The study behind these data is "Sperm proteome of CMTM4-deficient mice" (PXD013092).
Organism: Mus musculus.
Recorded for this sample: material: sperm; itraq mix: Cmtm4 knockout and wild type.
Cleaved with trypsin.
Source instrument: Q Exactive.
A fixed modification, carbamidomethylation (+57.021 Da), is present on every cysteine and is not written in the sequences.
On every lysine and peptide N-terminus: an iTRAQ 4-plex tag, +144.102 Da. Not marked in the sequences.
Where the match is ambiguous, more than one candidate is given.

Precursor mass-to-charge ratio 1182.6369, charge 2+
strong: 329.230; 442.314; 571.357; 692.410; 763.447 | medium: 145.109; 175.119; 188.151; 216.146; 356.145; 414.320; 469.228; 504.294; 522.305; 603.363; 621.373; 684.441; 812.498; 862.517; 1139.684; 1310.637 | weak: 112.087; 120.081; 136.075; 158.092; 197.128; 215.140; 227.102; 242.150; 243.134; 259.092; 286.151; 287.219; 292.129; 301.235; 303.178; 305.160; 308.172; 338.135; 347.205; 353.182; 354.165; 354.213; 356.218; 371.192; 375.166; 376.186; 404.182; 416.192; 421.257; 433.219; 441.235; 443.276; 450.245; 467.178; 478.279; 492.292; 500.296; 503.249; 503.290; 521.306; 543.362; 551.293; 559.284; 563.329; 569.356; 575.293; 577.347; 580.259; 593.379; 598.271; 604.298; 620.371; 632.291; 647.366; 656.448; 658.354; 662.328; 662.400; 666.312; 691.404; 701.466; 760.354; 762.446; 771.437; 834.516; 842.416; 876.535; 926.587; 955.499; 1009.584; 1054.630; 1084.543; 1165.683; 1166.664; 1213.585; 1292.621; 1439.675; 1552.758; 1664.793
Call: ALLELQLEPEELYQTFQR (about even); alternatively ALLELQLEPEEIYQTFQR (about even)
Leucine and isoleucine cannot be told apart here.
Labelled peaks, taking the likeliest candidate: 571.357 = b_4, 329.230 = b_2, 442.314 = b_3, 216.146 = b_1, 175.119 = y_1, 1310.637 = y_10, 684.441 = b_5, 414.320 = a_3, 356.145 = internal-EPE, 812.498 = b_6, 145.109 = intact tag, 469.228 = internal-LEPE, 188.151 = a_1, 955.499 = y_7, 1084.543 = y_8, 301.235 = a_2, 227.102 = internal-EP, 543.362 = a_4, 1552.758 = y_12, 243.134 = internal-LE, 136.075 = imm Y, 1439.675 = y_11, 286.151 = y_2-NH3, 551.293 = y_4, 120.081 = imm F, 303.178 = y_2, 450.245 = y_3, 338.135 = internal-EPE-H2O, 242.150 = internal-LQ, 259.092 = internal-EE, 662.328 = y_5-NH3, 842.416 = y_6, 158.092 = y_1-NH3, 215.140 = internal-LE-CO, 292.129 = internal-YQ, 632.291 = internal-PEELY, 371.192 = internal-ELQ, 656.448 = a_5, 353.182 = internal-ELQ-H2O, 1213.585 = y_9, 760.354 = internal-PEELYQ, 112.087 = imm R-NH3, 1054.630 = b_8, 356.218 = internal-LLE, 1292.621 = y_10-H2O, 433.219 = y_3-NH3